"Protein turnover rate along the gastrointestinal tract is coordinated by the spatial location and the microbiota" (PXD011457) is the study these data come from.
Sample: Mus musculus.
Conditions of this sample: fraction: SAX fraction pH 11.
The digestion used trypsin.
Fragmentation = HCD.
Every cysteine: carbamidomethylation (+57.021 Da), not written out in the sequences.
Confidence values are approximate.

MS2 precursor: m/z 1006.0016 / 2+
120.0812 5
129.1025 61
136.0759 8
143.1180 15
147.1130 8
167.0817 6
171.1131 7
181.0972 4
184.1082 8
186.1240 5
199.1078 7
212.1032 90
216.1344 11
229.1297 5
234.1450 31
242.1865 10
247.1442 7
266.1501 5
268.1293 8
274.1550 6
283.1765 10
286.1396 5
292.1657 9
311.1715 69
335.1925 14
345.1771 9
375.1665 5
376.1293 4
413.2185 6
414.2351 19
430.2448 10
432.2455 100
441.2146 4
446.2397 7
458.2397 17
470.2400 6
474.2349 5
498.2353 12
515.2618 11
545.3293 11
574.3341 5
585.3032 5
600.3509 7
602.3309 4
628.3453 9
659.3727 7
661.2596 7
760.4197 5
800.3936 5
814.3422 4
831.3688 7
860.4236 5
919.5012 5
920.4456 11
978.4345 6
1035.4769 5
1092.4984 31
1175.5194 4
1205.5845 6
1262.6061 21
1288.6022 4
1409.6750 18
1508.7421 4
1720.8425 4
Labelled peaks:
y1 +K	147.1130
y2 +S	234.1450
y3 +T	335.1925
y4 +P	432.2455
y5 +L	545.3293
y6 +N	659.3727
y7 +T	760.4197
y8 +C	920.4456
y9 +D	1035.4769
y10 +G	1092.4984
y11 +I	1205.5845
y12 +G	1262.6061
y13 +F	1409.6750
y14 +V	1508.7421
y16++ +PN	860.4236
b2 +KY	292.1657
b5 +PNV	602.3309
b8 +FGI	919.5012
y1-H2O	129.1025
y2-H2O	216.1344
y4-H2O	414.2351
b2-H2O	274.1550
b5-NH3	585.3032
a5	574.3341
internal GI-CO	143.1180
internal GI	171.1131
internal PT-H2O	181.0972
internal PN-CO	184.1082
internal PT	199.1078
internal PN	212.1032
internal VF	247.1442
internal IGD	286.1396
internal PNV	311.1715
internal YPN	375.1665
internal CTN	376.1293
internal PNVF	458.2397
internal YPNV	474.2349
internal PNVFG	515.2618
internal PNVFGI	628.3453
imm. F	120.0812
imm. Y	136.0759
Leading candidate: KYPNVFGIGDCTNLPTSK
Est. probability: 99%
Modifications: only the fixed ones
Elemental formula: C89H139N23O28S
Theoretical neutral mass: 2009.9881 Da
Precursor mass error: +0.3 ppm
Matched intensity: 82%
Cleavages seen: 15 of 17
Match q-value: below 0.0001
Protein: Sulfide:quinone oxidoreductase, mitochondrial (Sqor, Q9R112)
Stretches of unproven order: K1-Y2, P3-N4